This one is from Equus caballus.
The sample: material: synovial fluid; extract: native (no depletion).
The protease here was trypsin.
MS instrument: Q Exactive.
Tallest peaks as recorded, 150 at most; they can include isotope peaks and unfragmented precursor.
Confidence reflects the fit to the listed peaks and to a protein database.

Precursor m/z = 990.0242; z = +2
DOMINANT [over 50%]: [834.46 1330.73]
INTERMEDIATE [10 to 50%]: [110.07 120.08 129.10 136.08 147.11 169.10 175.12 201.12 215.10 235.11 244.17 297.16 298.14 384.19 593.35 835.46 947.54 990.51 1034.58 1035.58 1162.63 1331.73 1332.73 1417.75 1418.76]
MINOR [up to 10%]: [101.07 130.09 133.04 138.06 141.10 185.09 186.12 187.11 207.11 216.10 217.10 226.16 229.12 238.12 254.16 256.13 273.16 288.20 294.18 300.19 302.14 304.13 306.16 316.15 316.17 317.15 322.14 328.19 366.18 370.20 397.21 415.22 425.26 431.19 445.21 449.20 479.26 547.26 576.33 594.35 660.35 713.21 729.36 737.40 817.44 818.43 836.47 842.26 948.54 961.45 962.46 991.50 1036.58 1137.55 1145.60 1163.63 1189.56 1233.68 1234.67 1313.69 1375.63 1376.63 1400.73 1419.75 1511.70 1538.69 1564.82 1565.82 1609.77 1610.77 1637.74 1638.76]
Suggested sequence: VDLSFSPAQSLPGSPAHLR
Probability: 99%
PTMs: none | Calculated monoisotopic mass: 1978.0272 Da | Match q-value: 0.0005 | From protein: Alpha-2-macroglobulin (A2M, F6RI47) | Organism: Equus caballus | Precursor neutral mass: 1978.034 Da | Order not shown by the fragments: V1-D2, G13-S14, P15-A16
Fragment matches:
101.07,imm Q
110.07,imm H
120.08,imm F
141.10,int PA-CO
169.10,int PA
175.12,y1
185.09,int SP
187.11,a2
201.12,int LS
207.11,int SF-CO
215.10,b2
216.10,int QS
217.10,int SF-H2O
229.12,int DL
235.11,int SF
238.12,int SPA-H2O
256.13,int SPA
288.20,y2
297.16,int PAQ
298.14,int DLS-H2O
300.19,a3
304.13,int SFS-H2O
306.16,int PAH
316.15,int DLS
322.14,int SFS
328.19,b3
384.19,int SPAQ
397.21,b4-H2O
415.22,b4
425.26,y3
547.26,int PGSPAH
576.33,y5-NH3
593.35,y5
594.35,y5 iso1
737.40,y7
817.44,y8-NH3
818.43,y8-NH3 iso1
834.46,y8
835.46,y8 iso1
836.47,y8 iso2
947.54,y9
948.54,y9 iso1
1034.58,y10
1035.58,y10 iso1
1036.58,y10 iso2
1162.63,y11
1163.63,y11 iso1
1233.68,y12
1234.67,y12 iso1
1313.69,y13-NH3
1330.73,y13
1331.73,y13 iso1
1332.73,y13 iso2
1400.73,y14-NH3
1417.75,y14
1418.76,y14 iso1
1419.75,y14 iso2
1564.82,y15
1565.82,y15 iso1